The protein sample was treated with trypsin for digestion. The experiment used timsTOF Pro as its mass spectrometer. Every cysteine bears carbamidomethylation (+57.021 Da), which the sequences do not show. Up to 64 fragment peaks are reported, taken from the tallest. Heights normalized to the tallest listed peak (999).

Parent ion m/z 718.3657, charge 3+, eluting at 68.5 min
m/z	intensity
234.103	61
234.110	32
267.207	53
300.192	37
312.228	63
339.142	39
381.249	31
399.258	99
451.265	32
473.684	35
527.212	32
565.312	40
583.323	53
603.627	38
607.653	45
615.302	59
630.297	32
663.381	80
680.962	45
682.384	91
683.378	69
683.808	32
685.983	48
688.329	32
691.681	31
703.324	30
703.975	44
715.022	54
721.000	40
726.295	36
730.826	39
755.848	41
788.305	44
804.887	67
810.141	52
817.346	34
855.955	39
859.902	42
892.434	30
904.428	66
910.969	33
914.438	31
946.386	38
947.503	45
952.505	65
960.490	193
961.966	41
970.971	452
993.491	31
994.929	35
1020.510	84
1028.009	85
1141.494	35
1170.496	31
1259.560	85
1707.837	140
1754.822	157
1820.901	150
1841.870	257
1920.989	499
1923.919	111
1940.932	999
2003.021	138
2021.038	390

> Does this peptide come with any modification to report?
Negative.

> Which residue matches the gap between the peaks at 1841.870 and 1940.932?
A difference of 99.062 is observed; it matches valine (V), residue mass 99.068.

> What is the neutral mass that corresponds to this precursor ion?
Result 2152.075 Da; calc: (m/z − 1.00728) × 3.

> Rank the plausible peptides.
1. VIVSWKENDGEDVVHLVTN (confidence 99%)

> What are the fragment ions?
234.11: y2
300.19: IVS internal
312.23: b3
381.25: b4-H2O
399.26: b4
451.27: HLVT internal
565.31: y5-H2O
583.32: y5
682.38: y6
910.97: b16++
960.49: b17++
961.97: y17-H2O++
970.97: y17++
1707.84: b15
1754.82: y15
1820.90: b16
1841.87: y16
1923.92: y17-NH3
1940.93: y17
2003.02: b18-H2O
2021.04: b18

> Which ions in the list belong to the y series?
y2, y5, y6, y15, y16 and y17.

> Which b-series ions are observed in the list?
b3, b4, b15, b16, b17 and b18.

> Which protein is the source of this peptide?
Pyrimidine operon attenuation protein / uracil phosphoribosyltransferase (SAMN05444388_10216, A0A1M5IAZ9), residues 211 to 229; number of other genes with the same peptide: 1.

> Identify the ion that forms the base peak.
That peak, m/z 1940.932, is y17: the last 17 residues (VSWKENDGEDVVHLVTN), charge 1+.